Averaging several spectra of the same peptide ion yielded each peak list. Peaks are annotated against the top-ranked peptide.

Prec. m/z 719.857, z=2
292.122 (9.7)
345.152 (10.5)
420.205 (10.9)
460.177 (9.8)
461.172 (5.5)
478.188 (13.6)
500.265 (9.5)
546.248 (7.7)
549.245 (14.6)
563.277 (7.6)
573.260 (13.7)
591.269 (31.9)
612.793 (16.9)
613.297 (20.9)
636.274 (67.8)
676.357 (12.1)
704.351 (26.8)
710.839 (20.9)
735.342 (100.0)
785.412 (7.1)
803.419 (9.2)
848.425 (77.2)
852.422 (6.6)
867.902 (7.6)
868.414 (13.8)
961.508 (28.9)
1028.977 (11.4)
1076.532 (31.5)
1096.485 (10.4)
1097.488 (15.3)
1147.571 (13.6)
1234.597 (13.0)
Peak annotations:
420.205 y4+
549.245 y5+
636.274 y6+
735.342 y7+
848.425 y8+
961.508 y9+
1076.532 y10+
1147.571 y11+
1234.597 y12+
292.122 b3+
478.188 b5+
591.269 b6+
704.351 b7+
803.419 b8+
345.152 b4-H2O+
460.177 b5-H2O+
573.260 b6-H2O+
785.412 b8-H2O+
563.277 a6+
676.357 a7+
710.839 precursor-H2O++
461.172 b5-H2O+ isotope
First choice: GFSADLIVSESGEK
Certainty: 99%
Chemical formula: C62H99N15O24
Monoisotopic mass: 1437.6987 Da
Share of listed intensity explained: 82%
Cleavages seen: 9 of 13

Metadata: Species: Zea mays. The technique used to fragment the peptides was CID.